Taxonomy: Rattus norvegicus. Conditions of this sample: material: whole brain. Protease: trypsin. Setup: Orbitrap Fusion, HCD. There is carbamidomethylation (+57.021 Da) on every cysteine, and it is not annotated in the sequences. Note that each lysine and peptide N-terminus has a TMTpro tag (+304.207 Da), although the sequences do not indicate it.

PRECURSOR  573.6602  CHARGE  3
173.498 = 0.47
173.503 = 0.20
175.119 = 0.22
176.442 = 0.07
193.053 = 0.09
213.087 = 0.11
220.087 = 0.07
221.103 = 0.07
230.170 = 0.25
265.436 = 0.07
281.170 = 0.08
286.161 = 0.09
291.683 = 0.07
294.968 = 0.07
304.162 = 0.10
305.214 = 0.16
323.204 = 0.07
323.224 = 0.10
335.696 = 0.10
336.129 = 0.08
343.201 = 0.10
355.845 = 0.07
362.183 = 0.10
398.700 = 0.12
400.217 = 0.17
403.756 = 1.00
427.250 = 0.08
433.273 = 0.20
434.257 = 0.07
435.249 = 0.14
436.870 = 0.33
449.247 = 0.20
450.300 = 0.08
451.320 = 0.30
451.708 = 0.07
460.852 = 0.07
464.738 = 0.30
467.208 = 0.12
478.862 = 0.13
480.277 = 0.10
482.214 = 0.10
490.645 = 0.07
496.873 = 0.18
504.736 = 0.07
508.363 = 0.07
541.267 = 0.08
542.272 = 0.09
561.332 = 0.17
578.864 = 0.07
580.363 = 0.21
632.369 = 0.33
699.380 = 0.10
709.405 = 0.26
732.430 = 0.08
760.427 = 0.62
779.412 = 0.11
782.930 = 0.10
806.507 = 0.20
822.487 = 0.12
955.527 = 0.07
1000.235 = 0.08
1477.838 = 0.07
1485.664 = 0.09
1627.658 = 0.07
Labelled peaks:
760.427 b4
632.369 b3
451.320 y1
709.405 y3
580.363 y2
433.273 b1
449.247 b5++
561.332 b2
305.214 whole tag
822.487 y4
480.277 y5++
732.430 a4
Peptide matches:
* QQAQHLEEK: 99%
Mods: only the fixed ones
Calculated mass: 1717.9608 Da
Mass error: -1.2 ppm
Share of listed intensity explained: 28%
Cleavages seen: 8 of 8
Source protein: A-kinase anchor protein 13 (Akap13, F1M3G7)
Residues: 2538-2546
Measured neutral mass: 1717.959 Da